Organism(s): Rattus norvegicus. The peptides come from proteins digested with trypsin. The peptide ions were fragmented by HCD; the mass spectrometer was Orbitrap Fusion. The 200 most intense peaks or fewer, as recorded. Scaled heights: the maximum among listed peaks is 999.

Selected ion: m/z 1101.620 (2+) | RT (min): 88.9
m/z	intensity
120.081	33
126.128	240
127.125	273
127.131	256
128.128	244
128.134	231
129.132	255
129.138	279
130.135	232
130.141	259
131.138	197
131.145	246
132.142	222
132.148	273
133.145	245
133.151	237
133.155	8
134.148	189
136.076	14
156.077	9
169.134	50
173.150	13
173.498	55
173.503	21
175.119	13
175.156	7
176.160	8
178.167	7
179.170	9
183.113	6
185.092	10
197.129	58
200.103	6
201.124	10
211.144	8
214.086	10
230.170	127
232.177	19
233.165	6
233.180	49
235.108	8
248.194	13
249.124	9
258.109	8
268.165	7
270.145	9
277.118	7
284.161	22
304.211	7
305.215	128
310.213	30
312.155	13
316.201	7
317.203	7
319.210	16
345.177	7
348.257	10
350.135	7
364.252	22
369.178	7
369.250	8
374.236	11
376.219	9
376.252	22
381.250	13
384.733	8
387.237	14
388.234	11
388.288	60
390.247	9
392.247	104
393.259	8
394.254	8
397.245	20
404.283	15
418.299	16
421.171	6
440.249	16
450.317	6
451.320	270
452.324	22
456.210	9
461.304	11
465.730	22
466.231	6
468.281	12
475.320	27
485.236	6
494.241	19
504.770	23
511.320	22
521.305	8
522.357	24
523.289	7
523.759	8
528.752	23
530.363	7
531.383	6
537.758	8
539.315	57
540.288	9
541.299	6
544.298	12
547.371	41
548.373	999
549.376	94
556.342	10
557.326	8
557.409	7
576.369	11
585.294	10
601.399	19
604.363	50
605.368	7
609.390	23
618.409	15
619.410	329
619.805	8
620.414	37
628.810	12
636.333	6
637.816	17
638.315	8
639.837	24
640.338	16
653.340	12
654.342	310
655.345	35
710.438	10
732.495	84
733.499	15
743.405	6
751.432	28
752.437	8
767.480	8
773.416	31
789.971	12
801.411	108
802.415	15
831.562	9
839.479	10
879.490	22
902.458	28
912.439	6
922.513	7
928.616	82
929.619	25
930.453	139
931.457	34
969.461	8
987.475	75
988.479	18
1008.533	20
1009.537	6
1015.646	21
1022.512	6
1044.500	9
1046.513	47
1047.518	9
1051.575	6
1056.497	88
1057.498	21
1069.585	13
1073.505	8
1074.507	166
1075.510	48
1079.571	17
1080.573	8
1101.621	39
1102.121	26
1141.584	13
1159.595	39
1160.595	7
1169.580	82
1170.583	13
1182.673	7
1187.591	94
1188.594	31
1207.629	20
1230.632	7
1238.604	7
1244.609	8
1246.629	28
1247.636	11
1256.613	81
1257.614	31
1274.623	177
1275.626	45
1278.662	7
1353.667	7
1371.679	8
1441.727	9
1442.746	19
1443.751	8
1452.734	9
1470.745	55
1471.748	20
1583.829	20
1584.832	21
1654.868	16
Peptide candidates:
- (tmtpro)-SFDFEGSLSPVIAPK(tmtpro) (prob. 99%)
Mods: a TMTpro tag on the N-terminus and a TMTpro tag on K15; Formula: C90[13C]14H162N18[15N]4O29; Share of listed intensity explained: 85%; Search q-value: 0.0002; From protein: Anaphase-promoting complex subunit 1 (Anapc1, A6HQ36); Taxon: Rattus norvegicus; Measured neutral mass: 2201.225 Da
Fragment ions:
ion	m/z
imm(F)	120.08
tag reporter	126.13
tag reporter	127.13
tag reporter	127.13
tag reporter	128.13
tag reporter	128.13
tag reporter	129.13
tag reporter	129.14
tag reporter	130.14
tag reporter	130.14
tag reporter	131.14
tag reporter	131.15
tag reporter	132.14
tag reporter	132.15
tag reporter	133.15
tag reporter	133.15
tag reporter	133.16
tag reporter	134.15
internal PV-CO	169.13
internal SL-H2O	183.11
internal SP	185.09
internal PV	197.13
internal SL	201.12
internal FE-CO	249.12
internal FE	277.12
internal SPV	284.16
cleaved tag	305.22
internal PVI	310.21
internal GSLS	345.18
a1	364.25
internal PVIA	381.25
b1	392.25
internal LSPV	397.25
internal FEGS	421.17
y1	451.32
y1 M+1	452.32
a2	511.32
b2-H2O	521.31
y2-H2O	530.36
b2	539.32
y2	548.37
y2 M+1	549.38
y3-H2O	601.40
y3	619.41
y3 M+1	620.41
b3-H2O	636.33
b3	654.34
b3 M+1	655.35
y4	732.50
y4 M+1	733.50
a4	773.42
b4	801.41
b4 M+1	802.42
y5	831.56
a5	902.46
b5-H2O	912.44
y6	928.62
y6 M+1	929.62
b5	930.45
b5 M+1	931.46
b6-H2O	969.46
b6	987.48
b6 M+1	988.48
y7	1015.65
a7	1046.51
a7 M+1	1047.52
b7-H2O	1056.50
b7-H2O M+1	1057.50
b7	1074.51
b7 M+1	1075.51
p++	1101.62
p++ M+1	1102.12
a8	1159.60
a8 M+1	1160.60
b8-H2O	1169.58
b8-H2O M+1	1170.58
b8	1187.59
b8 M+1	1188.59
a9	1246.63
a9 M+1	1247.64
b9-H2O	1256.61
b9-H2O M+1	1257.61
b9	1274.62
b9 M+1	1275.63
b10-H2O	1353.67
b10	1371.68
a11	1442.75
a11 M+1	1443.75
b11-H2O	1452.73
b11	1470.75
b11 M+1	1471.75
b12	1583.83
b12 M+1	1584.83
b13	1654.87